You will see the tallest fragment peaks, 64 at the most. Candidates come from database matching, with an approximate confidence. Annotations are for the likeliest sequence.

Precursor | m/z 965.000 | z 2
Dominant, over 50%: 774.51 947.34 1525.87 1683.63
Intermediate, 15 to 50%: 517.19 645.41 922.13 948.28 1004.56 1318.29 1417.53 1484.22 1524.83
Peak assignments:
ion	m/z
y5	517.19
y6	645.41
y7	774.51
y9	1004.56
y12	1318.29
y13	1417.53
b14	1525.87
b16	1683.63
Putative IDs:
* DLGLLVENATEEQLGTAR (very likely)
Theoretical neutral mass: 1927.9851 Da | Share of listed intensity explained: 65% | Protein match: 60 kDa chaperonin alpha subunit (LOC_Os12g17910, Q2QU06) | Location: 339-356

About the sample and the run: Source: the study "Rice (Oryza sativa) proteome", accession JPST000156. The specimen is from Oryza sativa. Sample details: material: undifferentiated cultured cells; extract: tryptic digest; fraction: SCX fraction 2. Proteins were subjected to digestion with trypsin. Which instrument? LTQ Orbitrap. Fragment m/z values are accurate only to about 0.5.